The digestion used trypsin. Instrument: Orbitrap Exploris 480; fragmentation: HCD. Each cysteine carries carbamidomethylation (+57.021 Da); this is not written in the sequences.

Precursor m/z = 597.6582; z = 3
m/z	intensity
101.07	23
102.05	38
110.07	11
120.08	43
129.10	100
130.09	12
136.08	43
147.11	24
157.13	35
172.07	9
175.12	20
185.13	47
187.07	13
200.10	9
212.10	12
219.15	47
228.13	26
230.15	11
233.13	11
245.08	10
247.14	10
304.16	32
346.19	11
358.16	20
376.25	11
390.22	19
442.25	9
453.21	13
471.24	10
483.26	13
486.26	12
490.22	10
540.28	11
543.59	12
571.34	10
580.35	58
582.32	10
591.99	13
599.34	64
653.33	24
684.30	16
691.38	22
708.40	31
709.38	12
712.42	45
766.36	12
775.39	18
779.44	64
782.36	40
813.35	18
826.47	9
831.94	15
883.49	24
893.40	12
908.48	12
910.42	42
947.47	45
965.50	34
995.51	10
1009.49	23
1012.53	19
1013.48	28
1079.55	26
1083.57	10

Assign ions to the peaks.
101.07	imm. Q
102.05	imm. E
120.08	imm. F
129.10	y1-H2O
130.09	y1-NH3
147.11	y1
172.07	internal-NG
187.07	internal-GE
200.10	internal-AQ
228.13	internal-LN
245.08	internal-DE
346.19	y6-NH3^2
358.16	internal-LDE
376.25	y3
390.22	y7^2
442.25	b8^2
471.24	internal-LDEI
483.26	y9^2
486.26	b4
540.28	y10^2
571.34	a5
580.35	y5
582.32	b5-NH3
591.99	precursor-NH3^3
599.34	b5
691.38	y6-NH3
708.40	y6
712.42	b6
775.39	y14^2
779.44	y7
826.47	b7
831.94	y15^2
883.49	b8
908.48	y8
965.50	y9
995.51	b9-NH3
1012.53	b9
1079.55	y10
1083.57	b10

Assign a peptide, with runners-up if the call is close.
  KLDEILNGEAQGFTKK - firm

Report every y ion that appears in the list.
y1, y3, y5, y6, y7, y8, y9, y10, y14 and y15.

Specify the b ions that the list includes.
b4, b5, b6, b7, b8, b9 and b10.

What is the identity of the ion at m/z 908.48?
The signal at m/z 908.48 corresponds to y8, namely the last 8 residues (EAQGFTKK), charge 1+.

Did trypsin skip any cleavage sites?
Cleavage did not occur after K1 and K15; the total is 2.